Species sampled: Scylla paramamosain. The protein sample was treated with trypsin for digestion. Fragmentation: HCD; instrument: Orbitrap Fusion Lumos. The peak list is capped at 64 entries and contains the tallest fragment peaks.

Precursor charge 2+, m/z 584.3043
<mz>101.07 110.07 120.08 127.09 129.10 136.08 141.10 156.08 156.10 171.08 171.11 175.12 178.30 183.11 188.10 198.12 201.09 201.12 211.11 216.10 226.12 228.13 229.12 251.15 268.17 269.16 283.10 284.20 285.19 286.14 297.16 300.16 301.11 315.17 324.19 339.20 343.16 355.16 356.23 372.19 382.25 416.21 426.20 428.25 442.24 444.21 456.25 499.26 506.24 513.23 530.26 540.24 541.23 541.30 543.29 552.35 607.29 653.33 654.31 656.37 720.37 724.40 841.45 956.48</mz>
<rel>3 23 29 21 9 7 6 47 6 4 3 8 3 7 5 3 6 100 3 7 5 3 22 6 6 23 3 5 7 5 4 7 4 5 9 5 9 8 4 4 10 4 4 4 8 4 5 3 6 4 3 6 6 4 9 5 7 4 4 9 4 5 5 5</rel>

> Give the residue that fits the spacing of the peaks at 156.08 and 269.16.
The peaks are 113.08 apart, matching leucine or isoleucine (L/I) with residue mass 113.08.

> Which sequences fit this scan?
DINTGDGIIIH 0.99

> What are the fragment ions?
- y1, 156.08
- y2, 269.16
- y3, 382.25
- y5, 552.35
- y7, 724.40
- b2, 229.12
- b3, 343.16
- b4, 444.21
- y2-H2O, 251.15
- b2-H2O, 211.11
- b4-H2O, 426.20
- a2, 201.12
- a3, 315.17
- a4, 416.21
- int. GI, 171.11
- int. NT-CO, 188.10
- int. NT, 216.10
- int. IN, 228.13
- int. GII, 284.20
- int. DGI, 286.14
- imm(H), 110.07